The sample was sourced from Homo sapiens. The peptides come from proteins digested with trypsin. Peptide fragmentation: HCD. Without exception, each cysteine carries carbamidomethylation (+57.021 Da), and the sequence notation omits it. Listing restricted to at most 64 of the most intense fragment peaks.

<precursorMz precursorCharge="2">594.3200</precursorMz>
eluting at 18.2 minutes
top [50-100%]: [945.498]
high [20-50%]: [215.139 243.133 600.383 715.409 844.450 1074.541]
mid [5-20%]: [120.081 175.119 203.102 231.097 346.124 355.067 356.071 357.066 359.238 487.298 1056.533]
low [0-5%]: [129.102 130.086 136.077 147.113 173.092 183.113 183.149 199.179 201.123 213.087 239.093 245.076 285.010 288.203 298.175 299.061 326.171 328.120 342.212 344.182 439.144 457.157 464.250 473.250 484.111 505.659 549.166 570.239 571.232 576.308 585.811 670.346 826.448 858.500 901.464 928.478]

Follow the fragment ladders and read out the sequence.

The precursor m/z of 594.3200 at charge 2+ translates to a neutral mass of 1186.625 Da.

y series, C-terminal end first, starting from the mass of water plus a proton (19.018):
y1 175.119: +156.101 = R
y2 288.203: +113.084 = L/I
y3 359.238: +71.035 = A
y4 487.298: +128.060 = Q
y5 600.383: +113.085 = L/I
y6 715.409: +115.026 = D
y7 844.450: +129.041 = perhaps E
y8 945.498: +101.048 = T
y9 1074.541: +129.043 = E
Delta mass, final y ion to intact peptide (MH+): 113.09 = L/I

b ladder from the N-terminus, baseline proton = 1.007:
b2 243.133: +242.126 = tentatively E + L/I, or K + N, order unknown
b3 344.182: +101.049 = T

That gives LET<gap 129.041>DLQALR; these steps do not settle the rest. L stands for leucine or isoleucine, which have the same mass.

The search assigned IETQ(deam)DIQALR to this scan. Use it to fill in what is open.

Q(deam) weighs 129.043, for the gap of 129.041.
Total: 1186.619 Da calculated, 1186.625 Da from the precursor.

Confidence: confident
Explained peaks:
175.12,y1+
288.20,y2+
359.24,y3+
487.30,y4+
600.38,y5+
715.41,y6+
844.45,y7+
945.50,y8+
473.25,y8++
1074.54,y9+
243.13,b2+
344.18,b3+
342.21,y3-NH3+
826.45,y7-H2O+
928.48,y8-NH3+
464.25,y8-H2O++
1056.53,y9-H2O+
326.17,b3-H2O+
570.24,b5-H2O+
215.14,a2+
203.10,int. ET-CO
213.09,int. ET-H2O
231.10,int. ET
245.08,int. Q(deam)D
346.12,int. TQ(deam)D